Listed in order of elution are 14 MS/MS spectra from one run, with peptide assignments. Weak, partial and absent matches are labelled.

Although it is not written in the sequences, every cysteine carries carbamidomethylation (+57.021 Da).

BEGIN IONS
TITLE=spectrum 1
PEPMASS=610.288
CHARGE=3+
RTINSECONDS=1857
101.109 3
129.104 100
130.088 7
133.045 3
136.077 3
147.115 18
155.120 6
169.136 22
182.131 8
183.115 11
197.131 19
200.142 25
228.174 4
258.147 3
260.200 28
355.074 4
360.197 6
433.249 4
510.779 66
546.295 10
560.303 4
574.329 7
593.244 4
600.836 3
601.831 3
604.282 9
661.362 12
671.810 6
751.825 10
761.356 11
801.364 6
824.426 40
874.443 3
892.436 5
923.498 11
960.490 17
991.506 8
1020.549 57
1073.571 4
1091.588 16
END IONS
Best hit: QVVCSDCDYKEAVQK
Probability correct: 0.90
Peak identities: 101.109 (imm. K) | 129.104 (y1-H2O+) | 130.088 (y1-NH3+) | 133.045 (imm. C(cam)) | 136.077 (imm. Y) | 147.115 (y1+) | 200.142 (a2+) | 258.147 (y2-NH3+) | 433.249 (y7++) | 574.329 (y5+) | 604.282 (prec-H2O+++) | 671.810 (y11++) | 751.825 (y12++) | 801.364 (y13++)

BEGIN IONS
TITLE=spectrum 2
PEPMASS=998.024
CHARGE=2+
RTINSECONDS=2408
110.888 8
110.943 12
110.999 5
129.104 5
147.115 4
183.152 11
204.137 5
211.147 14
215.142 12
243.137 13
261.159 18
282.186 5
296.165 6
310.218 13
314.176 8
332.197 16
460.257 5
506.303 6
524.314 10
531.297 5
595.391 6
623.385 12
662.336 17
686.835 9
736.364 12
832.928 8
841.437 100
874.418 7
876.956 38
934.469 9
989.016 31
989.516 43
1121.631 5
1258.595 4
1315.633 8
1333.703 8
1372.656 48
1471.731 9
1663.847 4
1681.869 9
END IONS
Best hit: EIAPLVGGGGGGRPDMAQAGGK
Probability correct: 0.99
Peak identities: 129.104 (y1-H2O+) | 147.115 (y1+) | 183.152 (internal-PL-CO) | 204.137 (y2+) | 211.147 (internal-PL) | 215.142 (a2+) | 243.137 (b2+) | 261.159 (y3+) | 282.186 (internal-IAP) | 296.165 (b3-H2O+) | 310.218 (internal-PLV) | 314.176 (b3+) | 332.197 (y4+) | 460.257 (y5+) | 506.303 (b5-H2O+) | 524.314 (b5+) | 531.297 (y6+) | 595.391 (a6+) | 623.385 (b6+) | 662.336 (y7+) | 686.835 (y16++) | 736.364 (y17++) | 832.928 (y19-NH3++) | 841.437 (y19++) | 874.418 (y9+) | 876.956 (y20++) | 989.016 (prec-H2O++) | 989.516 (prec-NH3++) | 1121.631 (b13+) | 1315.633 (y15+) | 1333.703 (b15+) | 1372.656 (y16+) | 1471.731 (y17+) | 1663.847 (b18+) | 1681.869 (y19+)

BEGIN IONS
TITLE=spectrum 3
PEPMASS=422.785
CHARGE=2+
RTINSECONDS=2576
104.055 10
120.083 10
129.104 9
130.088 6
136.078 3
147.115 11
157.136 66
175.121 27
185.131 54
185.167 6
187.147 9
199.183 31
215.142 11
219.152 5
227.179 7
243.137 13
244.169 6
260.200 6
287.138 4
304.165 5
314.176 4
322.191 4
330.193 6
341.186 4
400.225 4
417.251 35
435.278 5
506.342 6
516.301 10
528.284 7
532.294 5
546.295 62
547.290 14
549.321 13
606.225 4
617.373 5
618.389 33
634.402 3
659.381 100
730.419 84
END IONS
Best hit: LIATSVLK
Probability correct: 0.80
Lower-ranked matches: something unlisted (confidence 0.20)
Peak identities: 130.088 (y1-NH3+) | 147.115 (y1+) | 199.183 (a2+) | 215.142 (y4-NH3++) | 227.179 (b2+) | 260.200 (y2+) | 618.389 (y6+)

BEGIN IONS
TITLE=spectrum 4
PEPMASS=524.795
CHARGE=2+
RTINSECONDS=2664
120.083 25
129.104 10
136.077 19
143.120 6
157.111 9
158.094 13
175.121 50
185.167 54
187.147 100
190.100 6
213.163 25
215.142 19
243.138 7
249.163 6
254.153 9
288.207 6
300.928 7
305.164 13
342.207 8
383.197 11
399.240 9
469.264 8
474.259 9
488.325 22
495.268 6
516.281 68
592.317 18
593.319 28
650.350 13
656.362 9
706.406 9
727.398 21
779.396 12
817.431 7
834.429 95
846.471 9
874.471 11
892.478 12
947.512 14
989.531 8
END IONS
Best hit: RLEWAAFR
Probability correct: 0.50
Lower-ranked matches: RIEWAAFR (confidence 0.50)
These differ only by I and L, which have the same mass.
Peak identities for the first candidate: 120.083 (imm. F) | 157.111 (y1-H2O+) | 158.094 (y1-NH3+) | 175.121 (y1+) | 305.164 (y2-NH3+) | 399.240 (b3+) | 516.281 (prec-NH3++) | 650.350 (y5+) | 656.362 (b5+) | 727.398 (b6+) | 779.396 (y6+) | 846.471 (a7+) | 874.471 (b7+) | 892.478 (y7+)

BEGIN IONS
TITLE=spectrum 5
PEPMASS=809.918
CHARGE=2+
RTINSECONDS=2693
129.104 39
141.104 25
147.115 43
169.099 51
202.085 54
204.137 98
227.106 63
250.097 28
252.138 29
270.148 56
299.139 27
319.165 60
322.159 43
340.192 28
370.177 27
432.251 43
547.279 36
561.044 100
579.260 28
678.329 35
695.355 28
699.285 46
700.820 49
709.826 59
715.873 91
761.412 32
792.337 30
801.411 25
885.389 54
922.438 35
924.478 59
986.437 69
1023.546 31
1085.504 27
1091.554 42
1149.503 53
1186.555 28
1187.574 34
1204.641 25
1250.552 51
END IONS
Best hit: TSPELTQENLEMVK
Probability correct: 0.90
Peak identities: 147.115 (y1+) | 715.873 (y12++) | 1091.554 (y9+) | 1187.574 (y10-NH3+) | 1204.641 (y10+)

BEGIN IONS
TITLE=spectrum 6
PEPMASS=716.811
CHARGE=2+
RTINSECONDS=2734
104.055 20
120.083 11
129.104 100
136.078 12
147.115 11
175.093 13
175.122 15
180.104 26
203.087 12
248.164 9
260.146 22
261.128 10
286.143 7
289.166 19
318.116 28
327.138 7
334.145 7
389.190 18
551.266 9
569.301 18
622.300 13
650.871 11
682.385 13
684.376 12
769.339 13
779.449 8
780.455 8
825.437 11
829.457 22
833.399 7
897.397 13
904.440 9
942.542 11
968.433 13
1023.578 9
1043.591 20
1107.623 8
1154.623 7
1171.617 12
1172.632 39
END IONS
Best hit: MADFAQM[Oxidation]AFDNR
Probability correct: 0.99
Peak identities: 104.055 (imm. M) | 120.083 (imm. F) | 175.093 (a2+) | 175.122 (y1+) | 203.087 (b2+) | 289.166 (y2+) | 318.116 (b3+) | 334.145 (internal-ADF) | 551.266 (y4+) | 622.300 (y5+) | 769.339 (y6+) | 833.399 (y7-CH4SO+) | 897.397 (y7+) | 904.440 (y8-CH4SO+) | 968.433 (y8+)
Probable second peptide in the scan: MKETLFLGTYTK (2+, m/z 716.39): 147.115 (y1+) | 248.164 (y2+) | 260.146 (b2+) | 389.190 (b3+) | 569.301 (y5+) | 682.385 (y6+) | 829.457 (y7+) | 942.542 (y8+) | 1043.591 (y9+) | 1172.632 (y10+)

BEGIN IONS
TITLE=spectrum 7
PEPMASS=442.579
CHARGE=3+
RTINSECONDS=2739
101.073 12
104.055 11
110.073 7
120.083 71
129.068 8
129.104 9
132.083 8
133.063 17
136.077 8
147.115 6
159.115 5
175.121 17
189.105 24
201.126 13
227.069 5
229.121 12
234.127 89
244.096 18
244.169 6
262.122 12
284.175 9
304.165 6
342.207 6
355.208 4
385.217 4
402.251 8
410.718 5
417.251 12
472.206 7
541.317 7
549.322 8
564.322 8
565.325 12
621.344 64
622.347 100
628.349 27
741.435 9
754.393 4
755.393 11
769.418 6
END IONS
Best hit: DQIDLLSVSAHK
Probability correct: 0.90
Peak identities: 101.073 (imm. Q) | 110.073 (imm. H) | 129.104 (y1-H2O+) | 147.115 (y1+) | 227.069 (b2-NH3+) | 244.096 (b2+) | 284.175 (y2+) | 472.206 (b4+) | 541.317 (y5+) | 628.349 (y6+) | 741.435 (y7+)

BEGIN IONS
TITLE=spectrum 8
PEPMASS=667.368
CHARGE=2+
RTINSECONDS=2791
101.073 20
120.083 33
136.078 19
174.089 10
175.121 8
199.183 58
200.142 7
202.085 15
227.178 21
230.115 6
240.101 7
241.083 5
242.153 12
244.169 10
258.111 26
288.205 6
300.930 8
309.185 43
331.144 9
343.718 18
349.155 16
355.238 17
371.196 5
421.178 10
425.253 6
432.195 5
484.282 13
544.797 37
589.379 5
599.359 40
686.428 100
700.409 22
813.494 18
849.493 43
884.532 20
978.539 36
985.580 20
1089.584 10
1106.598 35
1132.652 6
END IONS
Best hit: NSFTALTPQNLK
Probability correct: 0.99
Peak identities: 101.073 (imm. Q) | 120.083 (imm. F) | 174.089 (a2+) | 202.085 (b2+) | 331.144 (b3-H2O+) | 349.155 (b3+) | 432.195 (b4-H2O+) | 599.359 (y5+) | 700.409 (y6+) | 813.494 (y7+) | 884.532 (y8+) | 985.580 (y9+) | 1132.652 (y10+)
Probable second peptide in the scan: LIQEYPTTVLR (2+, m/z 666.89): 175.121 (y1+) | 227.178 (b2+) | 288.205 (y2+) | 355.238 (b3+) | 484.282 (b4+) | 589.379 (y5+) | 686.428 (y6+) | 849.493 (y7+) | 978.539 (y8+) | 1106.598 (y9+)

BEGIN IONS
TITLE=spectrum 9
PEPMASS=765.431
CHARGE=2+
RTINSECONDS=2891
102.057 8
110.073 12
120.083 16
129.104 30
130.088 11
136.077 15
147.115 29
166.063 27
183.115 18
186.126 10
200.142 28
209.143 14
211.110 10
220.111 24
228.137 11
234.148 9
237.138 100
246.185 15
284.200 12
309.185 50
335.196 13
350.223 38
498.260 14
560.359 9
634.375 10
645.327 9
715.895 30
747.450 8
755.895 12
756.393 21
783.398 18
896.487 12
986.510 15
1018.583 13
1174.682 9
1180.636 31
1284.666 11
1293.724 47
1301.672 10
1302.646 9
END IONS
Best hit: VHLGNLLGTSYEVK
Probability correct: 0.99
Peak identities: 102.057 (imm. E) | 110.073 (imm. H) | 129.104 (y1-H2O+) | 130.088 (y1-NH3+) | 136.077 (imm. Y) | 147.115 (y1+) | 200.142 (internal-NL-CO) | 209.143 (a2+) | 228.137 (internal-NL) | 237.138 (b2+) | 246.185 (y2+) | 284.200 (internal-LLG) | 350.223 (b3+) | 634.375 (b6+) | 715.895 (y13++) | 783.398 (y7+) | 896.487 (y8+) | 1180.636 (y11+) | 1284.666 (b12+) | 1293.724 (y12+)

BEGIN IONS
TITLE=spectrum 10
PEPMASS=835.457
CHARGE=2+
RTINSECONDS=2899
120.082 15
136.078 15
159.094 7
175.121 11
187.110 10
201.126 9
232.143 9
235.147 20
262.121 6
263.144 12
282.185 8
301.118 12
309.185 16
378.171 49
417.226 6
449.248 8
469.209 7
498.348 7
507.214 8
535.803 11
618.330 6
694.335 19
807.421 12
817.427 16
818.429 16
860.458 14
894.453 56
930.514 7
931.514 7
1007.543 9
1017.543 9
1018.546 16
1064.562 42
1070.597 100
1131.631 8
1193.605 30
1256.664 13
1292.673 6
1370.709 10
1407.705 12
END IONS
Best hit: ISVNGEPISNEEILR
Probability correct: 0.90
Peak identities: 175.121 (y1+) | 201.126 (b2+) | 282.185 (b3-H2O+) | 301.118 (internal-NGE) | 535.803 (y9++) | 860.458 (y7+) | 1070.597 (y9+) | 1256.664 (y11+) | 1370.709 (y12+)
Probable second peptide in the scan: FNEM[Oxidation]LSIAQTGLDGR (2+, m/z 834.42): 232.143 (y2+) | 262.121 (b2+) | 618.330 (y6+) | 817.427 (y8+) | 930.514 (y9+) | 1017.543 (y10+)

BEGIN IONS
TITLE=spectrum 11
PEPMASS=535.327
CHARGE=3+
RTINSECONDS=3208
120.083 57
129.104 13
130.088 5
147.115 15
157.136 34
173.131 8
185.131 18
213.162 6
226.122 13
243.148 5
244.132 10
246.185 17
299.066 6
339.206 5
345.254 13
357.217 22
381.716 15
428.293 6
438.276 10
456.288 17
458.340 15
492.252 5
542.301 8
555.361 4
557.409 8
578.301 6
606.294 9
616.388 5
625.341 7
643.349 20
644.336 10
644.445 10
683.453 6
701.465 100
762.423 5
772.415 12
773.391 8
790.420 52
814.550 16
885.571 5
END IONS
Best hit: ALNKDTFIGSVLVVK
Probability correct: 0.99
Peak identities: 120.083 (imm. F) | 129.104 (y1-H2O+) | 130.088 (y1-NH3+) | 147.115 (y1+) | 157.136 (a2+) | 173.131 (y3++) | 185.131 (b2+) | 213.162 (internal-VL) | 243.148 (internal-NK) | 244.132 (internal-KD) | 246.185 (y2+) | 345.254 (y3+) | 357.217 (internal-IGSV) | 458.340 (y4+) | 492.252 (internal-KDTF) | 542.301 (b5+) | 557.409 (y5+) | 625.341 (b6-H2O+) | 643.349 (b6+) | 644.445 (y6+) | 683.453 (y7-H2O+) | 701.465 (y7+) | 762.423 (a7+) | 772.415 (b7-H2O+) | 773.391 (b7-NH3+) | 790.420 (b7+) | 814.550 (y8+)

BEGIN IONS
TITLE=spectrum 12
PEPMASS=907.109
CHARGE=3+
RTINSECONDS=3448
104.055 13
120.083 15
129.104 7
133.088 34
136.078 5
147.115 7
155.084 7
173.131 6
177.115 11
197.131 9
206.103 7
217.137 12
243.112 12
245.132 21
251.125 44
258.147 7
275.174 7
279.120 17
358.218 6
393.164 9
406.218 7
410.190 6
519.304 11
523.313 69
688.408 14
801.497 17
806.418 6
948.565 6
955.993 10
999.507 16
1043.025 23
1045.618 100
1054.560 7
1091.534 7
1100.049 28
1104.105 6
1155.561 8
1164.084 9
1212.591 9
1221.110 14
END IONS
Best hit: MFNQNSSVTVESLRDDYVDLMQK
Probability correct: 0.90
Peak identities: 104.055 (imm. M) | 120.083 (imm. F) | 129.104 (y1-H2O+) | 136.078 (imm. Y) | 147.115 (y1+) | 243.112 (internal-NQ) | 251.125 (a2+) | 258.147 (y2-NH3+) | 275.174 (y2+) | 279.120 (b2+) | 393.164 (b3+) | 406.218 (y3+) | 519.304 (y4+) | 955.993 (y16++) | 999.507 (y17++) | 1043.025 (y18++) | 1091.534 (y19-NH3++) | 1100.049 (y19++) | 1155.561 (y20-NH3++) | 1164.084 (y20++) | 1212.591 (y21-NH3++) | 1221.110 (y21++)

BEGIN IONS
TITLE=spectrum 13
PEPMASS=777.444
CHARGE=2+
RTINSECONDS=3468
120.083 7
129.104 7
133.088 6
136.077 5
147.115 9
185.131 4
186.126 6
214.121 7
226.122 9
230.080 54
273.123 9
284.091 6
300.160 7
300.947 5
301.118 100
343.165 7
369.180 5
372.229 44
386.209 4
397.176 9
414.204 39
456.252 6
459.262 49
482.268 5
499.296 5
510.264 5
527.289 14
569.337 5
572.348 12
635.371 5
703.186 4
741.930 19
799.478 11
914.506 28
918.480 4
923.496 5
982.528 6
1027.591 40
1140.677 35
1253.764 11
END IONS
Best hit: NDALLLDNIISPQK
Probability correct: 0.99
Peak identities: 129.104 (y1-H2O+) | 147.115 (y1+) | 185.131 (internal-AL) | 226.122 (internal-PQ) | 230.080 (b2+) | 273.123 (a3+) | 284.091 (b3-NH3+) | 300.160 (internal-DAL) | 301.118 (b3+) | 343.165 (internal-LDN) | 372.229 (y3+) | 386.209 (a4+) | 397.176 (b4-NH3+) | 414.204 (b4+) | 456.252 (internal-LLDN) | 459.262 (y4+) | 499.296 (a5+) | 510.264 (b5-NH3+) | 527.289 (b5+) | 572.348 (y5+) | 799.478 (y7+) | 914.506 (y8+) | 982.528 (b9+) | 1027.591 (y9+) | 1140.677 (y10+) | 1253.764 (y11+)

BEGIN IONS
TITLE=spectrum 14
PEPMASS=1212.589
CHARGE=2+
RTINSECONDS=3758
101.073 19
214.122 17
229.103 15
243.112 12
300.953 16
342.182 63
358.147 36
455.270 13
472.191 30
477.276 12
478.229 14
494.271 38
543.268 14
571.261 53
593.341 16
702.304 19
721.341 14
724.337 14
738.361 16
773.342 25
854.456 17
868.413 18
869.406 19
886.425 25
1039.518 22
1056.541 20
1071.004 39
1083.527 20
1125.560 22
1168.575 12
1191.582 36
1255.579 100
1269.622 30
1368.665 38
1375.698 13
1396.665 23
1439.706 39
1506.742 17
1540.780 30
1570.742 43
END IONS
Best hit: LGIPMENVMAIGDNFNDVSM[Oxidation]LK
Probability correct: 0.90
Peak identities: 358.147 (internal-PME) | 472.191 (internal-PMEN) | 494.271 (y4+) | 571.261 (internal-PMENV) | 593.341 (y5+) | 702.304 (internal-PMENVM) | 738.361 (b7-NH3+) | 854.456 (b8+) | 1039.518 (b10-NH3+) | 1056.541 (b10+) | 1071.004 (y19++) | 1083.527 (y9+) | 1191.582 (y11-CH4SO+) | 1255.579 (y11+) | 1368.665 (y12+) | 1375.698 (y13-CH4SO+) | 1439.706 (y13+) | 1506.742 (y14-CH4SO+) | 1570.742 (y14+)

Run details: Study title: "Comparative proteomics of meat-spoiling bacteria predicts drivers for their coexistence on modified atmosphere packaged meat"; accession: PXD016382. Recorded for this sample: material: bacterial cells; medium: meat simulation medium; time: exponential growth phase. Digestion: trypsin. MS/MS on Q Exactive HF-X, fragmentation by HCD.